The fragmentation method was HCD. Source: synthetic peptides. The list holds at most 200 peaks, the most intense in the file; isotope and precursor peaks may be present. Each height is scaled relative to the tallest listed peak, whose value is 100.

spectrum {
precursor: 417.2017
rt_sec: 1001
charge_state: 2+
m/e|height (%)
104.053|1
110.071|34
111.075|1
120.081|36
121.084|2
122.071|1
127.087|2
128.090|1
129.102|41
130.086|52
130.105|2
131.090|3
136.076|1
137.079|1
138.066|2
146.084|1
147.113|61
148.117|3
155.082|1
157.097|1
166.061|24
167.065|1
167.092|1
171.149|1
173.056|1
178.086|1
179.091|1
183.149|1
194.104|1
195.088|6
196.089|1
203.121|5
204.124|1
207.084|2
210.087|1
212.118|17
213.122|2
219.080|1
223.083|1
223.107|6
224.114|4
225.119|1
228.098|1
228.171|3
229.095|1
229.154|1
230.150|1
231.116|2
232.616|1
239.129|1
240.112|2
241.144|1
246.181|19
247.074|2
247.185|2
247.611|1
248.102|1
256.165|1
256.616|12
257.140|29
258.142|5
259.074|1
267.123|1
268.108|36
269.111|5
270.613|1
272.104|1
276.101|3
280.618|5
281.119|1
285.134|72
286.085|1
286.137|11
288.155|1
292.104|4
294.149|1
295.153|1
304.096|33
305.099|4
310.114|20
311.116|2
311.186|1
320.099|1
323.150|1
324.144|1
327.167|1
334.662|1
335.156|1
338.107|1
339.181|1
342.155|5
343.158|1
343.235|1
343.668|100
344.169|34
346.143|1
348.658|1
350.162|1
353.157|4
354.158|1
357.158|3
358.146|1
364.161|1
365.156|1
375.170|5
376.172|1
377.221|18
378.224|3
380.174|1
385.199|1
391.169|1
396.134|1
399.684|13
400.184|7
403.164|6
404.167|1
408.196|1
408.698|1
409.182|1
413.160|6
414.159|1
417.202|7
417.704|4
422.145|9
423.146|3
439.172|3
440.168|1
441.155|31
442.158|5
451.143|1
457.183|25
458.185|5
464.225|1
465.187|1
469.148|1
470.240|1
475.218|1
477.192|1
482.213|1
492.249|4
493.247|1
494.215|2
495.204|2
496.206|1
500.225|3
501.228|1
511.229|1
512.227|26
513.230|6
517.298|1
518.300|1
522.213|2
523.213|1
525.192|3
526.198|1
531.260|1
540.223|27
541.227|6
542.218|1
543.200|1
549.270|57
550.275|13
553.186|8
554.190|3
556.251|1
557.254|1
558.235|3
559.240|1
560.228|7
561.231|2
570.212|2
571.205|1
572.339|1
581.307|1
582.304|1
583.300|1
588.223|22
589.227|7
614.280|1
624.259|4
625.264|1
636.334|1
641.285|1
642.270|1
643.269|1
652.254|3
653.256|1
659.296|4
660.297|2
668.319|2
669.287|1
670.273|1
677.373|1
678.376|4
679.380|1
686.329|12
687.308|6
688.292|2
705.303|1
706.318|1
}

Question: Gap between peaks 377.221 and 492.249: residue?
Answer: The gap is 115.028, which matches aspartate (D), residue mass 115.027.

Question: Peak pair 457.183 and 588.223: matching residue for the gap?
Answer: The residue matching the gap of 131.040 is methionine (M), residue mass 131.040.

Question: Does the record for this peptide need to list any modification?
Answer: Nope.

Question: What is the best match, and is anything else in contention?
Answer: FHGDMVK (99%)

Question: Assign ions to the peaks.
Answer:
y6^2 343.67
b2 285.13
y1 147.11
y5 549.27
y1-17 130.09
y1-18 129.10
immonium F 120.08
y6^2+i 344.17
immonium H 110.07
int(GDM) 304.10
int(HGDM) 441.16
a2 257.14
b4 457.18
b5 588.22
int(HGD) 310.11
y2 246.18
y3 377.22
y5+i 550.28
y6 686.33
b2+i 286.14
a5 560.23
b5+i 589.23
parent^2 417.20
int(HG) 195.09
int(GDMV) 403.16
int(HGDM)+i 442.16
b4+i 458.19
int(MV-28) 203.12
b3 342.16
a2+i 258.14
y4 492.25
parent^2+i 417.70
int(GDM)+i 305.10
y1+i 148.12
b4-18 439.17
y2-18 228.17
y3+i 378.22
y1-17+i 131.09
y1-18+i 130.11
b5-18 570.21
a5+i 561.23
int(MV) 231.12
immonium F+i 121.08
int(HGD)+i 311.12
int(DM) 247.07
y6-18 668.32
y2+i 247.19
b6-18 669.29
b3-18 324.14
immonium H+i 111.08
y5-18 531.26
y6-18^2 334.66
int(GDMV)+i 404.17
y6-17^2 335.16
b2-18 267.12
b4^2 229.10
b3+i 343.16
int(DMV) 346.14
immonium M 104.05
parent-18^2 408.20
parent-18^2+i 408.70
int(HG-28) 167.09
y2-17 229.15
int(HG)+i 196.09
int(GD) 173.06
y4-17 475.22
int(MV-28)+i 204.12
int(DM-28) 219.08